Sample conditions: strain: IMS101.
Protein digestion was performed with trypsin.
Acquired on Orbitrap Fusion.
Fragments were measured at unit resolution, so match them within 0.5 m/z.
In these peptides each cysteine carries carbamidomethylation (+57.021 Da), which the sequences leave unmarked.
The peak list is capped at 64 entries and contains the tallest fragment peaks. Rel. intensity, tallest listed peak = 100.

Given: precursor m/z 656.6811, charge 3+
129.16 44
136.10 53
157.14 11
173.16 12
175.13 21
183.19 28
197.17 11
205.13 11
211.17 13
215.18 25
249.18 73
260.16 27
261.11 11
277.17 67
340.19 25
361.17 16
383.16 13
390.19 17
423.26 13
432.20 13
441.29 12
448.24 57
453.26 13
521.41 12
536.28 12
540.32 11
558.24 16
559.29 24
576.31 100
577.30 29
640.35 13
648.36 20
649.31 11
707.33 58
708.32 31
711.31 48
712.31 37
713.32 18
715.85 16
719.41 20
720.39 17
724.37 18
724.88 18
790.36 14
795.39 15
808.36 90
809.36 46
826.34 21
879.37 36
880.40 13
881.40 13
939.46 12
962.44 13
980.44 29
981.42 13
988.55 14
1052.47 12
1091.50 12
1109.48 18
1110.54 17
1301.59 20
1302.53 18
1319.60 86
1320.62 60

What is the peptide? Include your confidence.
LYLMKPIETATMQSSVR
Confidence in the match: 0.99
Alternative assignments: nothing close

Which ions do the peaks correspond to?
  175.13 y1
  361.17 y3
  448.24 y4
  576.31 y5
  707.33 y6
  808.36 y7
  879.37 y8
  980.44 y9
  1109.48 y10
  1319.60 y12
  724.37 y13^2
  277.17 b2
  390.19 b3
  988.55 b8
  157.14 y1-H2O
  558.24 y5-H2O
  559.29 y5-NH3
  962.44 y9-H2O
  1091.50 y10-H2O
  1301.59 y12-H2O
  536.28 b9-H2O^2
  795.39 b14-H2O^2
  249.18 a2
  790.36 y7-H2O or y14^2
  136.10 imm Y
  577.30 y5 13C
  708.32 y6 13C
  809.36 y7 13C
  880.40 y8 13C
  981.42 y9 13C
  1302.53 y12-H2O 13C
  1320.62 y12 13C

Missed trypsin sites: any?
It has none.

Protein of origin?
Magnesium-protoporphyrin IX monomethyl ester [oxidative] cyclase (acsF, Q118B4), residues 342 to 358.